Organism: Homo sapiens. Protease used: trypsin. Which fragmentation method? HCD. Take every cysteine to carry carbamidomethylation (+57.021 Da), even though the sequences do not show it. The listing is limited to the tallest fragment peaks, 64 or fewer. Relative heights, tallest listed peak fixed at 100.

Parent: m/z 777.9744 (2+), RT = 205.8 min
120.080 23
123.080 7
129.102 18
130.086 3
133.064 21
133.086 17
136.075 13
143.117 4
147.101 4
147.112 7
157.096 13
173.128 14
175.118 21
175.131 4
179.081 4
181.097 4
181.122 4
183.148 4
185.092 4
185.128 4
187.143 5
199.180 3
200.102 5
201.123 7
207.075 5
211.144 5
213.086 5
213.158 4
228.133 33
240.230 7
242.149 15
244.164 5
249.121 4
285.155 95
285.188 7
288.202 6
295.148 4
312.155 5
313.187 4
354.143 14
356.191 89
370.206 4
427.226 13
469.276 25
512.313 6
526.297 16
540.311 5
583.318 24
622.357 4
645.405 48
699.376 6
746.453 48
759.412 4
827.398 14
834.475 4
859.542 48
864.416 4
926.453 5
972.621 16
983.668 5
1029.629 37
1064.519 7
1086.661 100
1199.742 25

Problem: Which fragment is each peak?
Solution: 175.118 = y1 +R, 288.202 = y2 +L, 645.405 = y5 +PLF, 746.453 = y6 +T, 859.542 = y7 +L, 972.621 = y8 +L, 1086.661 = y10 +GG, 1199.742 = y11 +L, 157.096 = b1 +[+43.0058]-I, 228.133 = b2 +A, 285.155 = b3 +G, 356.191 = b4 +A, 469.276 = b5 +L, 526.297 = b6 +G, 583.318 = b7 +G, 129.102 = a1, 183.148 = internal PL-CO, 185.128 = internal AL, 200.102 = internal AGA, 211.144 = internal PL, 242.149 = internal GAL, 313.187 = internal AGAL, 120.080 = immonium F

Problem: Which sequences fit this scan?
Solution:
#1 [+43.0058]-IAGALGGLLTPLFLR: 0.90

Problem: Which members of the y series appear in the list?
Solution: y1, y2, y5, y6, y7, y8, y10 and y11.

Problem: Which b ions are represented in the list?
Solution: b1, b2, b3, b4, b5, b6 and b7.

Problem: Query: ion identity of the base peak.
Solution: Identity of m/z 1086.661: y10 - the last 10 residues (GGLLTPLFLR), charge 1+.

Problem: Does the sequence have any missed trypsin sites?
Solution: There are none.